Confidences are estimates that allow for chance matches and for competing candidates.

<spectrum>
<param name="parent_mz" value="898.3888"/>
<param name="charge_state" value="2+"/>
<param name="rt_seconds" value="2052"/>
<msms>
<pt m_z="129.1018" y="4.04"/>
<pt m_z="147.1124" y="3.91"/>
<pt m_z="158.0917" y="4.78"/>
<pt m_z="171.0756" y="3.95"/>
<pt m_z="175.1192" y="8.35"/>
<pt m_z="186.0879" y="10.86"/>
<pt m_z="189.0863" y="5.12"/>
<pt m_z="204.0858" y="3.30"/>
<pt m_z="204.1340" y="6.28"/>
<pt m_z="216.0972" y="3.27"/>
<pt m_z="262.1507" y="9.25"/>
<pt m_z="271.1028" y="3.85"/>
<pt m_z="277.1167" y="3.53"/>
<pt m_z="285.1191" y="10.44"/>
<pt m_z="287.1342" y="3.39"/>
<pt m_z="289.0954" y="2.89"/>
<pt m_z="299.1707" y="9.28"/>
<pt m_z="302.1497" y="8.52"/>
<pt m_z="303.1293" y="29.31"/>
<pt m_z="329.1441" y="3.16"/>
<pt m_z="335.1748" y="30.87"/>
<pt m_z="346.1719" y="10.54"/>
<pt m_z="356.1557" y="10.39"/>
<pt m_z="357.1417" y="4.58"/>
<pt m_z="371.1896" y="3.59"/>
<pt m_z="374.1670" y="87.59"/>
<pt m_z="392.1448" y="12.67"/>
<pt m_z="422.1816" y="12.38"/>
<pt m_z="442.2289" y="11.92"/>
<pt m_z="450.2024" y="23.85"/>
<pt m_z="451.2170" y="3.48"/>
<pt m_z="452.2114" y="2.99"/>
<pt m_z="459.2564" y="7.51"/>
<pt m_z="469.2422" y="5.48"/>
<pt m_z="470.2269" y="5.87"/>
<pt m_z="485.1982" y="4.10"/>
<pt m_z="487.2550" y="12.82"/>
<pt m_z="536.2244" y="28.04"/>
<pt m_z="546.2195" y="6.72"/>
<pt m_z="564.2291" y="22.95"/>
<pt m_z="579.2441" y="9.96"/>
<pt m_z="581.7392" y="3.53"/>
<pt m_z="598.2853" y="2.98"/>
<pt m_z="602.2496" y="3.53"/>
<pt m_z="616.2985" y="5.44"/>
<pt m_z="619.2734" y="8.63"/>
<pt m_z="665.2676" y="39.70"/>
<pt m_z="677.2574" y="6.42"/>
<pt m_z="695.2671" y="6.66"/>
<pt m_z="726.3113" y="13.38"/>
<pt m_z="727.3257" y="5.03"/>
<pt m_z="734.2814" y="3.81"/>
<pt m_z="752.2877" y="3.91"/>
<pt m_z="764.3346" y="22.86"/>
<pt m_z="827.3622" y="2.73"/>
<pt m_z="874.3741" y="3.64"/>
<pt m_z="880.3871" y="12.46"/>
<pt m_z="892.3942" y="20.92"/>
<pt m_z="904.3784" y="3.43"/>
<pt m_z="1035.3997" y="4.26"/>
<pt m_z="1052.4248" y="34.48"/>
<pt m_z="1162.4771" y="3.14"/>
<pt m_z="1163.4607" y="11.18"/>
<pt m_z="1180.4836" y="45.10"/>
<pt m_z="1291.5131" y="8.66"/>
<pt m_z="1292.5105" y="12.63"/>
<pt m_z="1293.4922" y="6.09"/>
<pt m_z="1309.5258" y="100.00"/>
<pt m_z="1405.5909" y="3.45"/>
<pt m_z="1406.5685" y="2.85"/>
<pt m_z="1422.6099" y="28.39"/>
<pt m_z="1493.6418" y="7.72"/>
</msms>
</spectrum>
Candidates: {"STNAIEQC(+57.02)QVENC(+57.02)SR": 0.99}
Calculated monoisotopic mass: 1794.7625 Da
Precursor error: +0.3 ppm
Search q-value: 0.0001
Protein: High cysteine membrane protein Group 5 (GL50803_0016716, A8BE83)
Protein positions: 456-470
Organism: Giardia intestinalis
Observed mass: 1794.763 Da
Residues whose order the peaks leave open: S1-T2
What each peak is:
ion	m/z
y1-NH3	158.0917
b2-H2O	171.0756
y1	175.1192
internal-NA	186.0879
b2	189.0863
internal-TN	216.0972
y2	262.1507
b3-H2O	285.1191
internal-TNA	287.1342
internal-QC(+57.02)	289.0954
internal-NAI	299.1707
b3	303.1293
a4	346.1719
b4-H2O	356.1557
b4-NH3	357.1417
internal-IEQ	371.1896
b4	374.1670
y3	422.1816
internal-AIEQ	442.2289
a5	459.2564
b5-H2O	469.2422
b5-NH3	470.2269
b5	487.2550
y4	536.2244
y9-H2O^2	581.7392
b6-H2O	598.2853
b6	616.2985
y5	665.2676
b7-NH3	727.3257
y6	764.3346
y7	892.3942
b8	904.3784
y8-NH3	1035.3997
y8	1052.4248
y9-H2O	1162.4771
y9-NH3	1163.4607
y9	1180.4836
y10-H2O	1291.5131
y10-NH3	1292.5105
y10	1309.5258
y11-NH3	1405.5909
y11	1422.6099
y12	1493.6418

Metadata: The sample analysed here came from Giardia lamblia ATCC 50803. Sample conditions: material: trophozoite cells; medium: TYI-S-33; strain: WB-C6; genotype: parental, metronidazole sensitive. Proteins were proteolysed with trypsin. Peptides were fragmented with HCD and the spectra were recorded on Q Exactive Plus.